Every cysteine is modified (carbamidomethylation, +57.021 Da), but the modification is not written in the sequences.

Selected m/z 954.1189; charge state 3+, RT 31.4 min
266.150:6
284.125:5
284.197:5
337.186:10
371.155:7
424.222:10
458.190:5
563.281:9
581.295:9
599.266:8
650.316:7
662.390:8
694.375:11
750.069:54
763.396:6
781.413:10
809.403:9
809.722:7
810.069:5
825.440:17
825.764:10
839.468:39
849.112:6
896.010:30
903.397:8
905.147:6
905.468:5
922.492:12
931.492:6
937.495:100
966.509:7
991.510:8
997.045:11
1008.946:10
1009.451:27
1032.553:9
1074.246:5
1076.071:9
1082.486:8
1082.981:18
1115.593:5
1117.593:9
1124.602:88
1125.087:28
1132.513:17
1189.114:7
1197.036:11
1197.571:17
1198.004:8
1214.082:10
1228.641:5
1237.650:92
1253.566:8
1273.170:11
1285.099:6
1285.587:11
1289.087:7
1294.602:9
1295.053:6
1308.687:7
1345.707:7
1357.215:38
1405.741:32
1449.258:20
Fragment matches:
284.197 b3
903.397 y14++
1009.451 y16++
1082.981 y17++
1132.513 y18++
1197.036 y19++
1253.566 y20++
1289.087 y21++
Top candidate: LAVALEVFPDCPTLECTPQ(+0.98)REEER
P(correct): 75%
Runners-up: something unlisted (prob. 25%)
Observed mass: 2859.335 Da

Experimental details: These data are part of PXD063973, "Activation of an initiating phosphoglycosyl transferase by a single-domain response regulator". The sample material stems from Myxococcus xanthus DK 1622. Conditions of this sample: strain: DK1622 background; material: cells. The digestion used trypsin. Instrument: Orbitrap Exploris 480; fragmentation: HCD.